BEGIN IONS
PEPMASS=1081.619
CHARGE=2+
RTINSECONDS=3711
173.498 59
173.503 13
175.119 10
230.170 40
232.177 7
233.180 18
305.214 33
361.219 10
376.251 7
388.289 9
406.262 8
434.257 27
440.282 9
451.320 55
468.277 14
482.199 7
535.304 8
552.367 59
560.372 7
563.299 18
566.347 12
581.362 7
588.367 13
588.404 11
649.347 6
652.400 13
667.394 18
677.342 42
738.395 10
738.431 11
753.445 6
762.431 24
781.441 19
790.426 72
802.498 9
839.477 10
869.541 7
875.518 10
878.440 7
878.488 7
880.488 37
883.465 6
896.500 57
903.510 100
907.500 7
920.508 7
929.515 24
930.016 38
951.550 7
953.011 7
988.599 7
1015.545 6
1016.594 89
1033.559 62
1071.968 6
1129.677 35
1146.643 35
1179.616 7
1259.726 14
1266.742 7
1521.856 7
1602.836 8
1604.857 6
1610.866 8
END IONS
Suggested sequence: [TMTpro]-EENLLIIHGTADTK[TMTpro] (prob. 0.99)
Formula: C83[13C]14H162N20[15N]4O30 | Calculated mass: 2161.2240 Da | Share of listed intensity explained: 63% | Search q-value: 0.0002 | From protein: Inactive dipeptidyl peptidase 10 (Dpp10, Q6Q629) | Location: 716-729 | Protein's organism: Rattus norvegicus | Precursor neutral mass: 2161.223 Da
Peak assignments:
mz,ion
451.320,y1
552.367,y2
667.394,y3
738.431,y4
839.477,y5
896.500,y6
1033.559,y7
1146.643,y8
1259.726,y9
434.257,b1
563.299,b2
677.342,b3
790.426,b4
903.510,b5
1016.594,b6
1129.677,b7
1266.742,b8
1610.866,b12
878.488,y6-H2O
1015.545,y7-H2O
406.262,a1
535.304,a2
649.347,a3
762.431,a4
875.518,a5
988.599,a6
305.214,cleaved tag

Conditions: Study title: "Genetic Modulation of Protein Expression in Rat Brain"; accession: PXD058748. The sample comes from Rattus norvegicus. Experimental condition: material: whole brain. Cleavage enzyme: trypsin. Acquisition: HCD on Orbitrap Fusion.